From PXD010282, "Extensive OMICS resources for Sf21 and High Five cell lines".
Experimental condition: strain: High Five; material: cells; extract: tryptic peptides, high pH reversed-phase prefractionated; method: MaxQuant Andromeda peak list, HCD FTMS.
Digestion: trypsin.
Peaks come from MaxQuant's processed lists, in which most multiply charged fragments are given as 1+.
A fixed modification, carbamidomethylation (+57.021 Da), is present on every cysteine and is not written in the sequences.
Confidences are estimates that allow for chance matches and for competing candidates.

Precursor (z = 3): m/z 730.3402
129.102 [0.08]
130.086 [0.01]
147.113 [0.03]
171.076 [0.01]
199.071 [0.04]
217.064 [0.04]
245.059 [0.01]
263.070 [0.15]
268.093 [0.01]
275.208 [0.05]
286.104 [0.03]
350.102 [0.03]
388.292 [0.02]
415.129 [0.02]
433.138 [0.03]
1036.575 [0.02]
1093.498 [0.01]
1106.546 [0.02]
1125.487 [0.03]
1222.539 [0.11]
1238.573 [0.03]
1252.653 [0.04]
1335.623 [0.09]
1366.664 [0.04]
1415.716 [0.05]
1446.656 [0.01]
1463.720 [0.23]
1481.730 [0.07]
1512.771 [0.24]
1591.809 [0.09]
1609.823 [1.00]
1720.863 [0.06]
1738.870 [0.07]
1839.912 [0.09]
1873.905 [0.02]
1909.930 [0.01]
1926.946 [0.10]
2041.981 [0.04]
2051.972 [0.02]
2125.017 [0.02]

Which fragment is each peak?
ion	m/z
y1-H2O	129.10
y1-NH3	130.09
y1	147.11
b2-CH4SO	199.07
b2-H2O	245.06
b2	263.07
y2	275.21
b3-CH4SO	286.10
b3	350.10
y3	388.29
b4-H2O	433.14
y8	1036.58
y10	1252.65
y11	1415.72
y12	1512.77
y13-H2O	1591.81
y13	1609.82
y14-H2O	1720.86
y14	1738.87
y15	1839.91
y16-NH3	1909.93
y16	1926.95
y17	2041.98

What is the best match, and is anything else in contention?
M[Oxidation]DSTEPPYSESRFEEIKK (almost certain)

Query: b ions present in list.
b2 and b3.

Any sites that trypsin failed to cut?
The chain stayed uncut after R12 and K17, which makes 2.

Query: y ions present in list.
y1, y2, y3, y8, y10, y11, y12, y13, y14, y15, y16 and y17.

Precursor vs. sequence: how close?
By calculation the m/z is 730.3404, which means an error of -0.3 ppm.